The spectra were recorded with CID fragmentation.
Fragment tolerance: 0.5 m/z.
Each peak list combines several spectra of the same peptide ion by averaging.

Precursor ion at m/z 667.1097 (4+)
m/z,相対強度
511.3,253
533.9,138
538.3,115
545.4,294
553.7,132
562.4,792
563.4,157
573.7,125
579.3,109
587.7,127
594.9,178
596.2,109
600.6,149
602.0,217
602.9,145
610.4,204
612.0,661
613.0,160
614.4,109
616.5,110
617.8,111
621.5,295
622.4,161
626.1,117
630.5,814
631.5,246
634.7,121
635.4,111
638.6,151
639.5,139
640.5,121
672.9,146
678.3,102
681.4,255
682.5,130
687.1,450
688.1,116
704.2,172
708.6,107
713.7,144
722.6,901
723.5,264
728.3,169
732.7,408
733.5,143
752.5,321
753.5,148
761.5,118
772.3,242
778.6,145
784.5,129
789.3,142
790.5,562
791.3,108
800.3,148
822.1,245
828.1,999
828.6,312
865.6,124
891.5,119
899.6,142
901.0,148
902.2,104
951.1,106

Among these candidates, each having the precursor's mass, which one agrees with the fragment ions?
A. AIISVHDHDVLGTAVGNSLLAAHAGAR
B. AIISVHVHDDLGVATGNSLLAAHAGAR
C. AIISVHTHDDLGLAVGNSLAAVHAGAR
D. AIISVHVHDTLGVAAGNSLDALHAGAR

(C)

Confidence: 0.99
Fragment ions: y5 = 511.3, y6 = 610.4, y7 = 681.4, y8 = 752.5, y9 = 865.6, y12²⁺ = 562.4, y13²⁺ = 612.0, y15²⁺ = 704.2, y16²⁺ = 732.7, y24³⁺ = 790.5, y25³⁺ = 828.1, b6 = 621.5, b12²⁺ = 630.5, b13²⁺ = 687.1, b14²⁺ = 722.6, b18²⁺ = 901.0, y7 iso1 = 682.5, y8 iso1 = 753.5